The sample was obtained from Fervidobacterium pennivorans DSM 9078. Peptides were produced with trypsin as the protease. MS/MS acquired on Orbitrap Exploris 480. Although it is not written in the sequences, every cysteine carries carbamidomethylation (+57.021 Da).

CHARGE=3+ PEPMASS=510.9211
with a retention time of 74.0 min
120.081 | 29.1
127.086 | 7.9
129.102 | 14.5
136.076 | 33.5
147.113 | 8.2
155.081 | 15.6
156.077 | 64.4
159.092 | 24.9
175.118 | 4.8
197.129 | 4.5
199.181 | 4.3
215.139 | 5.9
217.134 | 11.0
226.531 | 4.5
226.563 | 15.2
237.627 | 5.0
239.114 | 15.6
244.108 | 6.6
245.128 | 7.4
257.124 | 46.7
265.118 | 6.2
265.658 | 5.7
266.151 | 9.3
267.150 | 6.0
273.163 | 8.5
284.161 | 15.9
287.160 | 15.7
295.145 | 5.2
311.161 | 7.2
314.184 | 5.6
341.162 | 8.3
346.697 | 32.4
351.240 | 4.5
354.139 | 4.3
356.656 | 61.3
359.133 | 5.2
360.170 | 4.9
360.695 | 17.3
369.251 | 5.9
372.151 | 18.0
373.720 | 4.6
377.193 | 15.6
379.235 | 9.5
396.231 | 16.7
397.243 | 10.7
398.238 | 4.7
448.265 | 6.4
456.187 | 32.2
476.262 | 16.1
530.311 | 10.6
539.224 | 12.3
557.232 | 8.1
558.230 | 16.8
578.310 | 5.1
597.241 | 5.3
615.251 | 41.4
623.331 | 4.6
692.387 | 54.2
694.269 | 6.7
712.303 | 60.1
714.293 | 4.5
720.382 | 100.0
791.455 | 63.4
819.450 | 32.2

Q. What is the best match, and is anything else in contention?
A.
1. GYRVPFVPGWDTH: 99%

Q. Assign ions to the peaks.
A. 156.08 (y1 +H) | 257.12 (y2 +T) | 372.15 (y3 +D) | 558.23 (y4 +W) | 615.25 (y5 +G) | 712.30 (y6 +P) | 356.66 (y6^2) | 377.19 (b3 +GYR) | 476.26 (b4 +V) | 287.16 (b5^2 +P) | 720.38 (b6 +F) | 360.70 (b6^2) | 819.45 (b7 +V) | 239.11 (y2-H2O) | 354.14 (y3-H2O) | 597.24 (y5-H2O) | 360.17 (b3-NH3) | 448.27 (a4) | 692.39 (a6) | 791.46 (a7) | 127.09 (int PG-CO) | 155.08 (int PG) | 197.13 (int VP) | 217.13 (int PF-CO) | 244.11 (int GW) | 245.13 (int PF) | 341.16 (int PGW) | 359.13 (int GWD) | 456.19 (int PGWD) | 557.23 (int PGWDT) | 120.08 (Imm-F) | 136.08 (Imm-Y) | 159.09 (Imm-W)